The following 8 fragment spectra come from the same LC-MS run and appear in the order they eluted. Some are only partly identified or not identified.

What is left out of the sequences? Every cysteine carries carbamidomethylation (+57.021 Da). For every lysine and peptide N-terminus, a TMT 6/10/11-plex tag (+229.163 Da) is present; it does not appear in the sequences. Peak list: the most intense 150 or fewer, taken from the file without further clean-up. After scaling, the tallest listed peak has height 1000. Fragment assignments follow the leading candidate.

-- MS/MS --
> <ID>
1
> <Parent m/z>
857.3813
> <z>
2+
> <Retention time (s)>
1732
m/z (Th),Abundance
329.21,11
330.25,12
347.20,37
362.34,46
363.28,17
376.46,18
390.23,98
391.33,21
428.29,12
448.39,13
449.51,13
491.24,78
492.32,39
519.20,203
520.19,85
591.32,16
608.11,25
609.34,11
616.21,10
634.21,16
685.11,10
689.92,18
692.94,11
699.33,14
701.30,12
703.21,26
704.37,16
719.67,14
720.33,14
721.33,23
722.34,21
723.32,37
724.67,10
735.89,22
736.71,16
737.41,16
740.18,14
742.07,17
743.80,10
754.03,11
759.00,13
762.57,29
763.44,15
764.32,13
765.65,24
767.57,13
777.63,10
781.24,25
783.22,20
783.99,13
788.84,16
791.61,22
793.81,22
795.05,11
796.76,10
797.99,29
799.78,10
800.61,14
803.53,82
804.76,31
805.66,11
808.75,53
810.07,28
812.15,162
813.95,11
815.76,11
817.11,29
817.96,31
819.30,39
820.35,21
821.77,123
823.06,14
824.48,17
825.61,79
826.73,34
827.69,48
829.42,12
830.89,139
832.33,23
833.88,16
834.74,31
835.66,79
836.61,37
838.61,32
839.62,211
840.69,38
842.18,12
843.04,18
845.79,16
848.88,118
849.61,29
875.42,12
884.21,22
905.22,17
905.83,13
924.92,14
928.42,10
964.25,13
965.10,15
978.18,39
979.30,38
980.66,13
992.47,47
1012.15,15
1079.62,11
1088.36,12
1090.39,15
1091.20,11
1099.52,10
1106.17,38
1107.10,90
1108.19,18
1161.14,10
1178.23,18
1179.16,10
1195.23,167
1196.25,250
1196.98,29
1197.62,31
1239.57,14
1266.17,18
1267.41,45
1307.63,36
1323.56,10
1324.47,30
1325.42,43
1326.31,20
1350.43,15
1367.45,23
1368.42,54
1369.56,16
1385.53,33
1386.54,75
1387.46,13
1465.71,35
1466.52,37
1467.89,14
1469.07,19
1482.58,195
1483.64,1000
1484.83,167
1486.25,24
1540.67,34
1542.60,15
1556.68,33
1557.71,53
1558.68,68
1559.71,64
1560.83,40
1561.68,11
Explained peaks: y3 = 347.20, y5 = 608.11, y10 = 1195.23, y11 = 1324.47, b1 = 390.23, b2 = 519.20, b4 = 703.21, b9 = 1367.45, b10 = 1482.58, a2 = 491.24, a5 = 803.53, b1 13C = 391.33, b2 13C = 520.19, b4 13C = 704.37
Peptide candidates:
  CEPSQFQCTN(+0.98)GR | probable, 95%

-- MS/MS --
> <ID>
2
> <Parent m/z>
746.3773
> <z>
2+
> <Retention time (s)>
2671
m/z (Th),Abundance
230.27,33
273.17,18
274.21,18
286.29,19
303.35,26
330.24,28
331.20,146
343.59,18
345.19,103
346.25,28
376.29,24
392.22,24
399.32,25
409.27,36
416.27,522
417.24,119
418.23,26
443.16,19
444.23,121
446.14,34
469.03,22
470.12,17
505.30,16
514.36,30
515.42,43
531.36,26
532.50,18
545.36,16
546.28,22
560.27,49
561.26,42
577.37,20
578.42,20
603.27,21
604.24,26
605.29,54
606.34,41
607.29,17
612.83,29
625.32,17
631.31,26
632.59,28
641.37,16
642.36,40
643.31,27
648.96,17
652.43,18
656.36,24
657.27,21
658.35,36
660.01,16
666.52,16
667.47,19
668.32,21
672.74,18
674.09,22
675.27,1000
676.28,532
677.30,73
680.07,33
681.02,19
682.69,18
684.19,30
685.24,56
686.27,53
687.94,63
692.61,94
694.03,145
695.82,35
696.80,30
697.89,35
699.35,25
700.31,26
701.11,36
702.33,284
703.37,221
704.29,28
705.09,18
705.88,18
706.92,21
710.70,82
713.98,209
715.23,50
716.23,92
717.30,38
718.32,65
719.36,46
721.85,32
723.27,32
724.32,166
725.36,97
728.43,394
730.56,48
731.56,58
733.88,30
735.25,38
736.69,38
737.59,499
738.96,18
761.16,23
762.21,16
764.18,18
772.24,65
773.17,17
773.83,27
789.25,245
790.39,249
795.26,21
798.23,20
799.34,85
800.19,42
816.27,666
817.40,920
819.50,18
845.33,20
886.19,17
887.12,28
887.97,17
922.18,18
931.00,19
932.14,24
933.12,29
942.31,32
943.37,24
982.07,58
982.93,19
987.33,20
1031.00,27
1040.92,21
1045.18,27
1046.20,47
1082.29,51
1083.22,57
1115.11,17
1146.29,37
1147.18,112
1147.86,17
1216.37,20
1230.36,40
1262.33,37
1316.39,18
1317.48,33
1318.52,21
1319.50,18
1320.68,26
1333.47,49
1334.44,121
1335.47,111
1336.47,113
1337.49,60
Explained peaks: y5 = 605.29, y6 = 702.33, y7 = 817.40, b1 = 345.19, b2 = 446.14, b3 = 560.27, b4 = 675.27, b5 = 790.39, y7-H2O = 799.34, b4-NH3 = 658.35, b5-H2O = 772.24, prec-H2O²⁺ = 737.59, b4 13C = 676.28, b5-H2O 13C = 773.17, y7-H2O 13C = 800.19
Peptide candidates:
  DTNDN(+0.98)PPVFSR | favoured, 75%
  DTNDNPPVFSR picked at isotope +1 | outside chance, 10%

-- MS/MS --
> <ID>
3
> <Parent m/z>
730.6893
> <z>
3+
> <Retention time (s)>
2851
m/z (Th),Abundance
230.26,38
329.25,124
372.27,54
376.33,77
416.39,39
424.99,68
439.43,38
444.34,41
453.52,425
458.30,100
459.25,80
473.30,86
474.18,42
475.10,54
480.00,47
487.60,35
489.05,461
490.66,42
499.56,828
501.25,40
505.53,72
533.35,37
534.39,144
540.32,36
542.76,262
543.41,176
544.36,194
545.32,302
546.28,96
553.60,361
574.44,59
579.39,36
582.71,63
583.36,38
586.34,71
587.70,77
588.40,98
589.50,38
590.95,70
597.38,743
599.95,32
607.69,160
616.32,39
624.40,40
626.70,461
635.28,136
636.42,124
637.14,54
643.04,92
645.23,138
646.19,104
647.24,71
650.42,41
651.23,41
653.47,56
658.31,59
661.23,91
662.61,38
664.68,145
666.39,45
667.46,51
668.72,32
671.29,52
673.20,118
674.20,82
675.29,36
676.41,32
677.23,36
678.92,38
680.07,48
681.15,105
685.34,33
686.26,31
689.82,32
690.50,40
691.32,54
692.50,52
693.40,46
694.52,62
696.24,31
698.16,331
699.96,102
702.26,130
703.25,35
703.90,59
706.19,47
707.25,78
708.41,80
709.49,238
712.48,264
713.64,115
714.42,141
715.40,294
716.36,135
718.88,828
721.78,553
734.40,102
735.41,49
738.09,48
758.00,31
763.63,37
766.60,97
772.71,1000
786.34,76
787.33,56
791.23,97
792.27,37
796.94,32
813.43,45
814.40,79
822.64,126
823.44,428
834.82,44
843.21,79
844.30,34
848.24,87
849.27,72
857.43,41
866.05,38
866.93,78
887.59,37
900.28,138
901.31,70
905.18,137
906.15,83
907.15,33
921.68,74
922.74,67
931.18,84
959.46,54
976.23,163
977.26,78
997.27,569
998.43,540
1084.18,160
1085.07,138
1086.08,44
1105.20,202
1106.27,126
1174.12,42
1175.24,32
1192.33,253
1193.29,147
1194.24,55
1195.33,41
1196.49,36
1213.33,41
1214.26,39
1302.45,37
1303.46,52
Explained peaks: y5 = 545.32, y7 = 715.40, y8 = 786.34, y9 = 843.21, y10 = 900.28, y11 = 997.27, y11²⁺ = 499.56, y12 = 1084.18, y12²⁺ = 542.76, y13 = 1213.33, y13²⁺ = 607.69, y14²⁺ = 643.04, y16²⁺ = 699.96, b3 = 475.10, b4 = 635.28, b6 = 791.23, b7 = 848.24, b8 = 905.18, b9 = 976.23, b10 = 1105.20, b11 = 1192.33, b12²⁺ = 645.23, b14²⁺ = 702.26, b16²⁺ = 766.60, b17²⁺ = 822.64, b19²⁺ = 931.18, y7-NH3 = 698.16, b13-H2O²⁺ = 664.68, y5 13C = 546.28, y7 13C = 716.36, b6 13C = 792.27, y9 13C = 844.30, b8 13C = 906.15, b9 13C = 977.26, y12 13C = 1085.07, b10 13C = 1106.27, b11 13C = 1193.29, y13 13C = 1214.26
Peptide candidates:
  GTSCVGGGAESPGGAGLSEGPR picked at isotope +1 | secure, 99%

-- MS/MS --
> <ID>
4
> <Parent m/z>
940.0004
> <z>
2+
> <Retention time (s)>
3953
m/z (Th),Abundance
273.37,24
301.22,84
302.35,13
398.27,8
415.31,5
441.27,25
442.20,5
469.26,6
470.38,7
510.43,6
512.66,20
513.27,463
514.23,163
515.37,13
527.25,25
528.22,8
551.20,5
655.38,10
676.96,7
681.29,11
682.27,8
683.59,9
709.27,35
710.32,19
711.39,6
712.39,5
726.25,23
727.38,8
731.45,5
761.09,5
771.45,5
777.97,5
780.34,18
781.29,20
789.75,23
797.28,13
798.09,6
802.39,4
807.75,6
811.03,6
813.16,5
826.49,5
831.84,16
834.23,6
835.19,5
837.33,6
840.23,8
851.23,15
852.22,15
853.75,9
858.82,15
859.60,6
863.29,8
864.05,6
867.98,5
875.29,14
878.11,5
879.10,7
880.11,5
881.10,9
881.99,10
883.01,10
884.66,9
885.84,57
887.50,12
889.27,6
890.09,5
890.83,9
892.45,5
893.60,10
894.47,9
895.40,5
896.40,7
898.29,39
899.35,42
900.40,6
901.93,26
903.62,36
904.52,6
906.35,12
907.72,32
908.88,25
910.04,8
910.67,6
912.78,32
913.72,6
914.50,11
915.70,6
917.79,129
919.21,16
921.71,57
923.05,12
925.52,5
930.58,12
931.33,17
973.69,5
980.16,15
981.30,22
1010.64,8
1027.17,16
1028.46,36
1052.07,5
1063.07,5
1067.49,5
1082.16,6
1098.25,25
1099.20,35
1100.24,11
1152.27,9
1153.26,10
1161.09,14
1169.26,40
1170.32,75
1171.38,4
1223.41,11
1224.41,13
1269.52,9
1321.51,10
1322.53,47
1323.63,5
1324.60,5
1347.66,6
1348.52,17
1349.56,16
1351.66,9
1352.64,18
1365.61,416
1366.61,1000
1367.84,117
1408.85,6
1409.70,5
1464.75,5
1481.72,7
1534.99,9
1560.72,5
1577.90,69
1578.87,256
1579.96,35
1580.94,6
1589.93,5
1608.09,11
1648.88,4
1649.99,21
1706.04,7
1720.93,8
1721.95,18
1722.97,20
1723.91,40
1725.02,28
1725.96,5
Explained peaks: y5 = 527.25, y7 = 726.25, y9 = 898.29, y14 = 1365.61, y16 = 1577.90, b1 = 301.22, b3 = 513.27, a15 = 1578.87, b3 13C = 514.23, y5 13C = 528.22, y7 13C = 727.38
Peptide candidates:
  APDPVAAETAAQGPTPR picked at isotope +1 | favoured, 75%
  APDPVAAETAAQ(+0.98)GPTPR | outside chance, 25%

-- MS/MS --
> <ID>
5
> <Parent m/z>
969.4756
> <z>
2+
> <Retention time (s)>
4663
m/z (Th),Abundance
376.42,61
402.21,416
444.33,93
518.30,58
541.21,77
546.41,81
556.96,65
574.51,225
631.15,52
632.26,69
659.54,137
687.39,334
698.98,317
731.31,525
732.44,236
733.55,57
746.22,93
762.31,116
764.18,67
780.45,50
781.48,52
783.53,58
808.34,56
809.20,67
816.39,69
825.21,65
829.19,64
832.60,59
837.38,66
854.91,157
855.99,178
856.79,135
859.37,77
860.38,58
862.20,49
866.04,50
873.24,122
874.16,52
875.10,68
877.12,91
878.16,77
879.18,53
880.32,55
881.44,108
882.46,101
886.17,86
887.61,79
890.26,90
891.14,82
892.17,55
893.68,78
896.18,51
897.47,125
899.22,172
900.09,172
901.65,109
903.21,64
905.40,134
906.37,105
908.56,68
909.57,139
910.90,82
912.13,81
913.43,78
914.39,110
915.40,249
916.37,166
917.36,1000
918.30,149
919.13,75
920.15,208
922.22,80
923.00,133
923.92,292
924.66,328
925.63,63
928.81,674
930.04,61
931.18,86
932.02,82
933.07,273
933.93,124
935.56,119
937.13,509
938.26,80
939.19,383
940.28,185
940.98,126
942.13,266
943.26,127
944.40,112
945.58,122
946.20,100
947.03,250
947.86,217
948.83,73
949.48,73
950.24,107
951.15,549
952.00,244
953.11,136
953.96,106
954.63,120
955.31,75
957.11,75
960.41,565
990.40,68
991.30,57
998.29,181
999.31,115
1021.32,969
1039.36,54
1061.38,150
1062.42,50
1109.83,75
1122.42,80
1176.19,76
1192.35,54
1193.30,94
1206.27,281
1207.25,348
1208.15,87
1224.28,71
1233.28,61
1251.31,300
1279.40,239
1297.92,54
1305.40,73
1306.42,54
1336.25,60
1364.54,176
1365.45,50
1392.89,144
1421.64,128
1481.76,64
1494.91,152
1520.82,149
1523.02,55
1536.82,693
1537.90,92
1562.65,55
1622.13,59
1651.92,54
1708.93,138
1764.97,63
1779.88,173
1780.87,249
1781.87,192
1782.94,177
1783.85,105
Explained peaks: y7 = 687.39, y8 = 816.39, y9 = 917.36, y11 = 1192.35, y12 = 1279.40, y15 = 1536.82, b2 = 402.21, b4 = 546.41, b6 = 746.22, b8 = 1021.32, b9 = 1122.42, b10 = 1251.31, b11 = 1364.54, b12 = 1421.64, b10-H2O = 1233.28, a4 = 518.30, prec-H2O²⁺ = 960.41, y9 13C = 918.30, b11 13C = 1365.45, y15 13C = 1537.90
Peptide candidates:
  GDGSLSCN(+0.98)TEIGVGVSR | secure, 99%

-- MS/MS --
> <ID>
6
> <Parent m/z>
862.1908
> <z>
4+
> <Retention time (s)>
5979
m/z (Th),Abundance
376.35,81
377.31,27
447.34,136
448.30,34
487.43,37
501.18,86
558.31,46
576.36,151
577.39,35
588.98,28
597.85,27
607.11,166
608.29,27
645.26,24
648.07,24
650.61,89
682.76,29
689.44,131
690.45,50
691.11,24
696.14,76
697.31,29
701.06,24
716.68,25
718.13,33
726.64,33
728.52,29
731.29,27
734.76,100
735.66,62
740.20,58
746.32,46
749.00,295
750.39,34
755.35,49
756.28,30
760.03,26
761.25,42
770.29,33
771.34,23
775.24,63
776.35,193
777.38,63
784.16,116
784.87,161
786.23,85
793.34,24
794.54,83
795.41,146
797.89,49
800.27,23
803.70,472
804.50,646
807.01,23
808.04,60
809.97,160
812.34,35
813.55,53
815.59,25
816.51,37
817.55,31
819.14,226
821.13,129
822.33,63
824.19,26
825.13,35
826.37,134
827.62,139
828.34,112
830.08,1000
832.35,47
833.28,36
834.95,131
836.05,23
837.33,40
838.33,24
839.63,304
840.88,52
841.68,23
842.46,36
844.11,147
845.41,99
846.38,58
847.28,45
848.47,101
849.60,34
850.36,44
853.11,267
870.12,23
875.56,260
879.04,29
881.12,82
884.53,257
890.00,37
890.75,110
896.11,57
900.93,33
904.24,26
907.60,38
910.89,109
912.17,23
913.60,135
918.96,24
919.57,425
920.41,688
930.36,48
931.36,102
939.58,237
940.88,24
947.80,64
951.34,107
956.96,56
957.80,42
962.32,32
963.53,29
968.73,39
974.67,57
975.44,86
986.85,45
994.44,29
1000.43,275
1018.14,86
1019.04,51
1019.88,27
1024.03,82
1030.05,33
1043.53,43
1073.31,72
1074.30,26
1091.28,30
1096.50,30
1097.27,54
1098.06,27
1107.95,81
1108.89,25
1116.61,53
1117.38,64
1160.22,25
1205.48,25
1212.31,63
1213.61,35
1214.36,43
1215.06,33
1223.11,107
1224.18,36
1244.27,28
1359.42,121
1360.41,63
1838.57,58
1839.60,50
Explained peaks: y1 = 376.35, y2 = 447.34, y3 = 576.36, y4 = 689.44, y5 = 776.35, y9²⁺ = 607.11, y14²⁺ = 839.63, y15²⁺ = 896.11, y16²⁺ = 939.58, y17²⁺ = 975.44, y19³⁺ = 734.76, y21³⁺ = 809.97, b4 = 645.26, b5 = 746.32, b7 = 931.36, b11 = 1359.42, b12²⁺ = 749.00, b14²⁺ = 828.34, b15²⁺ = 884.53, b16²⁺ = 920.41, b22²⁺ = 1223.11, b24³⁺ = 890.75, b25³⁺ = 919.57, y6-H2O = 845.41, b14-H2O²⁺ = 819.14, b16-H2O²⁺ = 910.89, y17³⁺ or y10²⁺ = 650.61, b6 or y13²⁺ = 803.70, b15-H2O²⁺ or y23-H2O³⁺ = 875.56, b7-H2O or b25-H2O³⁺ = 913.60, b28³⁺ or y28-H2O³⁺ = 1024.03, y1 13C = 377.31, y2 13C = 448.30, y3 13C = 577.39, y4 13C = 690.45, y5 13C = 777.38, y6-H2O 13C = 846.38, b11 13C = 1360.41
Peptide candidates:
  QEASTGQSPEDHASLAPPLSPDHSSLEAK picked at isotope +1 | secure, 98%

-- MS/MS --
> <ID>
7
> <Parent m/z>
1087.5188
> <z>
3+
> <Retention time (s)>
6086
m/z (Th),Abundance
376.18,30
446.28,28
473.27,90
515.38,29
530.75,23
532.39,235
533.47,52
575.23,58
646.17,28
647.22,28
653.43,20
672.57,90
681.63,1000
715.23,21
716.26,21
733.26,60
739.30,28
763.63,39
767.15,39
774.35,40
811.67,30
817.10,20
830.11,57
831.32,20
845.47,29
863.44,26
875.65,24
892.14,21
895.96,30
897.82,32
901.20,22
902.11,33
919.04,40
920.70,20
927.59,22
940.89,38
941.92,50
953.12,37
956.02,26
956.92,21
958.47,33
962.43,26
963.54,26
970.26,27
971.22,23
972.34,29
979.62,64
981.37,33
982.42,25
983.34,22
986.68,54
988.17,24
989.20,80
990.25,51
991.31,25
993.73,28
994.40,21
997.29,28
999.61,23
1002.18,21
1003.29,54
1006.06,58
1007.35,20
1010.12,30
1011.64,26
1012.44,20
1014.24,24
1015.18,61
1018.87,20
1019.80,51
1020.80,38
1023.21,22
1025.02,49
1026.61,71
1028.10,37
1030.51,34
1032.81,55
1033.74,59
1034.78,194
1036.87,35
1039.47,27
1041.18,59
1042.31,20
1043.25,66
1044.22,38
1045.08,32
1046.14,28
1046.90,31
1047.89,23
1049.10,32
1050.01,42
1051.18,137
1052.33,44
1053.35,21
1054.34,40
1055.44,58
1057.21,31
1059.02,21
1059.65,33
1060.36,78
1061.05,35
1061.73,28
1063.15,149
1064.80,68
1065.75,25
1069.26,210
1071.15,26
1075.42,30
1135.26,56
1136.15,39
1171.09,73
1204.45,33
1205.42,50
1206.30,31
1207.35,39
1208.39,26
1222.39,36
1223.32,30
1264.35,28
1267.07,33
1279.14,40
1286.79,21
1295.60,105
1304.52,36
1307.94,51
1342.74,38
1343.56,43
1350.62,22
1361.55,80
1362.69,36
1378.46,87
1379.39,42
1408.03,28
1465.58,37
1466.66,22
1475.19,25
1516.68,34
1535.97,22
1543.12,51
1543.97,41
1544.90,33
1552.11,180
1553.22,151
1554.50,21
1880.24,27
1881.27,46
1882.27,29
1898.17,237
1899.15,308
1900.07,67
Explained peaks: y2 = 532.39, y8 = 1060.36, y10 = 1304.52, y11 = 1361.55, y11²⁺ = 681.63, y20²⁺ = 1063.15, b3 = 575.23, b4 = 646.17, b5 = 733.26, b8 = 1135.26, b9 = 1222.39, b11 = 1378.46, b12 = 1465.58, y2 13C = 533.47, b8 13C = 1136.15, b9 13C = 1223.32, y11 13C = 1362.69, b11 13C = 1379.39, b12 13C = 1466.66
Peptide candidates:
  SEEASWSESGVSSSSGDGPFAGGEVDKR picked at isotope +1 | secure, 99%

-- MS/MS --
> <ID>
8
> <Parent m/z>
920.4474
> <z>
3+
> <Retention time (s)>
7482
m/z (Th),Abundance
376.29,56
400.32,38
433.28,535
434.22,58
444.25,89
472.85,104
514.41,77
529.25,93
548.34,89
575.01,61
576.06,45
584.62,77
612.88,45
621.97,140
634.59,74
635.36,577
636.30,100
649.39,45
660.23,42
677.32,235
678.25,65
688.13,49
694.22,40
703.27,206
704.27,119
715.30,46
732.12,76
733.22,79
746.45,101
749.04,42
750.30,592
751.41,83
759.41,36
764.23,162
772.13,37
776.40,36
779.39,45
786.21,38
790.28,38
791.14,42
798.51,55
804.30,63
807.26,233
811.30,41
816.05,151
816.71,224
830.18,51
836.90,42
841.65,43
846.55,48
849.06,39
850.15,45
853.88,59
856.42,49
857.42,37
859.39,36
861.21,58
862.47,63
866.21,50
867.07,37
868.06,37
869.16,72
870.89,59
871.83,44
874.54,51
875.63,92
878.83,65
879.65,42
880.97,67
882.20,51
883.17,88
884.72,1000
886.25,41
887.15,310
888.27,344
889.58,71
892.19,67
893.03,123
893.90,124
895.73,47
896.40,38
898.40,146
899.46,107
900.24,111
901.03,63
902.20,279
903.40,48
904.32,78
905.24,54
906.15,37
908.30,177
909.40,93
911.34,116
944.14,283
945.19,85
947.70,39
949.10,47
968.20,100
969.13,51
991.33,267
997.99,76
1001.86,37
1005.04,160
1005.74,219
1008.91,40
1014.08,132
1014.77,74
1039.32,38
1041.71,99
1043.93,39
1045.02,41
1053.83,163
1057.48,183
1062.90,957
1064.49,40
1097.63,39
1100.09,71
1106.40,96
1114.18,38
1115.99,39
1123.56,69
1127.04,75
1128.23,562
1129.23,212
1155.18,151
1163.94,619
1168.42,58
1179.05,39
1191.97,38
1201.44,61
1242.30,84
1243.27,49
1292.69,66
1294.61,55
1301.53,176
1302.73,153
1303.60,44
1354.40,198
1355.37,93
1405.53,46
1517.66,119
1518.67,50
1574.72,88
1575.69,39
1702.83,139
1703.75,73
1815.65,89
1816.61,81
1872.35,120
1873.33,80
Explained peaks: y1 = 376.29, y2 = 433.28, y3 = 548.34, y4 = 635.36, y5 = 750.30, y6 = 887.15, y6²⁺ = 444.25, y7 = 944.14, y7²⁺ = 472.85, y8 = 1057.48, y8²⁺ = 529.25, y10 = 1242.30, y10²⁺ = 621.97, y11 = 1405.53, y11²⁺ = 703.27, y13²⁺ = 816.71, y14²⁺ = 896.40, y17²⁺ = 1041.71, y18²⁺ = 1123.56, b4 = 677.32, b5 = 764.23, b6 = 911.34, b7 = 968.20, b8 = 1128.23, b10 = 1354.40, b11 = 1517.66, b12 = 1574.72, b13 = 1702.83, b14 = 1815.65, b14²⁺ = 908.30, b16²⁺ = 1005.74, b17²⁺ = 1062.90, b18²⁺ = 1106.40, b19²⁺ = 1163.94, y13-H2O²⁺ = 807.26, b17-H2O²⁺ = 1053.83, y2 13C = 434.22, y4 13C = 636.30, b4 13C = 678.25, y5 13C = 751.41, y7 13C = 945.19, b7 13C = 969.13, b8 13C = 1129.23, y10 13C = 1243.27, b10 13C = 1355.37, b11 13C = 1518.67, b12 13C = 1575.69, b13 13C = 1703.75, b14 13C = 1816.61
Peptide candidates:
  GNLYSFGCPEYGQLGHN(+0.98)SDGK | secure, 99%

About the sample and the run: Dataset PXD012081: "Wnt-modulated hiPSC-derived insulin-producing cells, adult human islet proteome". Sample species: Homo sapiens. Sample conditions: run type: fraction series; material: hiPSC-derived pancreatic endocrine cells and adult pancreatic islets (mixed in TMT pool); extract: basic pH reversed-phase peptide fraction. The protease used was trypsin. How were the spectra acquired? On Orbitrap Fusion, using CID. Low-resolution MS/MS; allow 0.5 m/z on fragment masses.